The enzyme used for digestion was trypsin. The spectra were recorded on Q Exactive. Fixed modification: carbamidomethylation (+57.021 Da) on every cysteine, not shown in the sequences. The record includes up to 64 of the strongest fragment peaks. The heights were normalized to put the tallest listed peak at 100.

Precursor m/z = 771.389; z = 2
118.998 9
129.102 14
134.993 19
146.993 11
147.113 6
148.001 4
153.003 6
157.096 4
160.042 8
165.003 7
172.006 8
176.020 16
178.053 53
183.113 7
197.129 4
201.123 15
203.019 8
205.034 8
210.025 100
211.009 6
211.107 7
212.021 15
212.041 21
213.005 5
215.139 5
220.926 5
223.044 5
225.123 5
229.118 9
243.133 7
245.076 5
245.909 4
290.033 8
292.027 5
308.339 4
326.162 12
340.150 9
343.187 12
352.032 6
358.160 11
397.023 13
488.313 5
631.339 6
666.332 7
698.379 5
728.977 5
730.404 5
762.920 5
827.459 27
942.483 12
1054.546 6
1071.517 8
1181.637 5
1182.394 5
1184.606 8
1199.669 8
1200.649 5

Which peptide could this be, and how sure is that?
EVELEDPVENIGAK - 0.99

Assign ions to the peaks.
m/z 827.46: y8
m/z 201.12: a2
m/z 129.10: y1-H2O
m/z 942.48: y9
m/z 358.16: b3
m/z 229.12: b2
m/z 340.15: b3-H2O
m/z 1071.52: y10
m/z 1184.61: y11
m/z 211.11: b2-H2O
m/z 147.11: y1
m/z 631.34: y6
m/z 730.40: y7

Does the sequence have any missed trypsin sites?
No site was missed.

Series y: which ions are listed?
y1, y6, y7, y8, y9, y10 and y11.